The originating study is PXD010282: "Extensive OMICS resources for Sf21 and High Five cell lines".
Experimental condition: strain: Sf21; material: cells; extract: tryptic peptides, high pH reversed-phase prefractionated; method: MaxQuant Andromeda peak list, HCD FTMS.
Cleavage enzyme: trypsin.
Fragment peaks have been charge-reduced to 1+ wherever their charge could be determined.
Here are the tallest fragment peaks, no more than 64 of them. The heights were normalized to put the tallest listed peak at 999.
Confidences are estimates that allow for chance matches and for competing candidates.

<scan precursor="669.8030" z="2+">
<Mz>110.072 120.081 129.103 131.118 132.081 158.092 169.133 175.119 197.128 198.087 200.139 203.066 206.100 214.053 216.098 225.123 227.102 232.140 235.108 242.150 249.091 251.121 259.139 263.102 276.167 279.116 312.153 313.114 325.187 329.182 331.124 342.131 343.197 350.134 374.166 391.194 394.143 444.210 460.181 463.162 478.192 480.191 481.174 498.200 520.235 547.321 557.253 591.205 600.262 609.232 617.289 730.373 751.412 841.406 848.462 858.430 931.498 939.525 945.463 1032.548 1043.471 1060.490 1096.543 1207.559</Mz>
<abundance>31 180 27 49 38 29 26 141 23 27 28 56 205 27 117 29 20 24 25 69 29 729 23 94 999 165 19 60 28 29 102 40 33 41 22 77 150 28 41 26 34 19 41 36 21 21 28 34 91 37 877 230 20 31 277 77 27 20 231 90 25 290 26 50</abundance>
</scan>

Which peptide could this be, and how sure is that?
MFDSQIPEDTR
P(correct): 99%

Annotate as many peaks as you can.
276.167 is y2 | 617.289 is y5 | 251.121 is a2 | 1060.490 is y9 | 945.463 is y8 | 730.373 is y6 | 120.081 is F immonium | 279.116 is b2 | 394.143 is b3 | 175.119 is y1 | 216.098 is int. SQ | 331.124 is int. DSQ | 263.102 is int. FD | 600.262 is y5-NH3 | 858.430 is y7 | 391.194 is y3 | 242.150 is int. QI | 313.114 is int. DSQ-H2O | 203.066 is int. DS | 1207.559 is y10 | 350.134 is int. FDS | 481.174 is b4 | 342.131 is int. PED | 609.232 is b5 | 478.192 is int. FDSQ | 841.406 is y7-NH3 | 158.092 is y1-NH3 | 329.182 is int. SQI | 444.210 is int. DSQI | 198.087 is int. SQ-H2O | 463.162 is b4-H2O | 1043.471 is y9-NH3 | 235.108 is int. FD-CO | 259.139 is y2-NH3 | 374.166 is y3-NH3 | 520.235 is y4 | 227.102 is int. PE

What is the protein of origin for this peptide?
SFRICE_020830 (SFRICE_020830, A0A2H1VMP4, Spodoptera frugiperda), residues 324 to 334 (shared; other genes: 1).

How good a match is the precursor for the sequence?
Using the theoretical m/z of 669.8034, one obtains an error of -0.5 ppm.

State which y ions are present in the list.
y1, y2, y3, y4, y5, y6, y7, y8, y9 and y10.

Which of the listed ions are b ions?
b2, b3, b4 and b5.